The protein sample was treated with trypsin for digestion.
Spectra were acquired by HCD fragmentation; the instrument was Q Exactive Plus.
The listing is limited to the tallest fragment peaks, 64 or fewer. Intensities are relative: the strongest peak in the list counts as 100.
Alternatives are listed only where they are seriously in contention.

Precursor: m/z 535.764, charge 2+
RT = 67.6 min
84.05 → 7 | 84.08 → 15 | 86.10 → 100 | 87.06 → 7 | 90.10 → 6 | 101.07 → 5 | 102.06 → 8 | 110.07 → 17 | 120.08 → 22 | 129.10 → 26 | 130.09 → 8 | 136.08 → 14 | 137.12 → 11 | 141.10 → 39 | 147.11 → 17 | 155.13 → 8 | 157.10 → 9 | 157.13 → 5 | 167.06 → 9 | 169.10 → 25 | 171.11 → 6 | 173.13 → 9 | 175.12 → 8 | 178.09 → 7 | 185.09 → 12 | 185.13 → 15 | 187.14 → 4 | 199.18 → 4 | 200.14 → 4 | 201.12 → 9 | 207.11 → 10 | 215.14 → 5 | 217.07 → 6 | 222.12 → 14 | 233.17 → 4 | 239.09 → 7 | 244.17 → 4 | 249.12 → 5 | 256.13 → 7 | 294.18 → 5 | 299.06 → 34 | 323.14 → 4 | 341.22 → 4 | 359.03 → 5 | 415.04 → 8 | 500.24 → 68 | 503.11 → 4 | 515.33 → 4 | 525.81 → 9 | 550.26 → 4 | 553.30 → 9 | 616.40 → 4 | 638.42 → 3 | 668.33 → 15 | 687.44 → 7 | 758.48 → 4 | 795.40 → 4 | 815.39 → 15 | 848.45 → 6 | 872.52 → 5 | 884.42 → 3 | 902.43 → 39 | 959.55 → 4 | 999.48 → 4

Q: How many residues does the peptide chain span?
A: The peptide has 10 residues.

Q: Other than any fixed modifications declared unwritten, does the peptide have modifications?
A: Nope.

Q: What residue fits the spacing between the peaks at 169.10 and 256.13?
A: Gap of 87.03 observed, consistent with residue mass 87.03 for serine (S).

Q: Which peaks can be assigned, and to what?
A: y(1) 147.11, y(2) 294.18, y(5) 553.30, y(6) 668.33, y(7) 815.39, y(8) 902.43, y(9) 999.48, y(9)++ 500.24, b(2) 169.10, b(3) 256.13, y(1)-H2O 129.10, y(1)-NH3 130.09, y(8)-H2O 884.42, a(2) 141.10, immonium K-NH3 84.08, immonium F 120.08

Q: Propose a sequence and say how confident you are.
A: APSFDASTFK
Confidence: 0.99
Other possibilities: none in contention

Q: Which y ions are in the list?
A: y1, y2, y5, y6, y7, y8 and y9.

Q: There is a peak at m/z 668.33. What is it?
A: The peak at m/z 668.33 is assigned to y(6), which represents the last 6 residues (DASTFK), charge 1+.

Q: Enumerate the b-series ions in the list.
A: b2 and b3.

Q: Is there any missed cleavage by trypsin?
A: Count: 0.